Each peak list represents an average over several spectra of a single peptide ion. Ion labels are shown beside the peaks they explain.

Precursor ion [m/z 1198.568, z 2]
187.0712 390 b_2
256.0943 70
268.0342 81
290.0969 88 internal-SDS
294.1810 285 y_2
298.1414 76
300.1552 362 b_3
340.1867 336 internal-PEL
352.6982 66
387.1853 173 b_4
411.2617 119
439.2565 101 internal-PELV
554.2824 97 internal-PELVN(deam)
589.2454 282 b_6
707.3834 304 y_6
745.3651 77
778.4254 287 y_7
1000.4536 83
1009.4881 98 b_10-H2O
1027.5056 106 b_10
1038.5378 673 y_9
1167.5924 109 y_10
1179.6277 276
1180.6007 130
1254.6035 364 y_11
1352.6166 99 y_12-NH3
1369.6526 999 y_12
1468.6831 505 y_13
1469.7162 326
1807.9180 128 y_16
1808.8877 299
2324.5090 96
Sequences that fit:
* DALSDSPELVN(deam)SEPYAGGWIFK: 99%
PTMs: deamidation on N11
Matched intensity: 77%
Backbone bonds with an ion: 12 of 21
Protein: Glycine cleavage system H protein (gcvH, P0A6T9)
Position in protein: 83-104
Protein's organism: Escherichia coli
Order not shown by the fragments: D1-A2, D5-S6, P7-L9, P14-Y15, G17-I20, F21-K22

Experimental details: Taxon: Escherichia coli. Precursor fragmentation: HCD.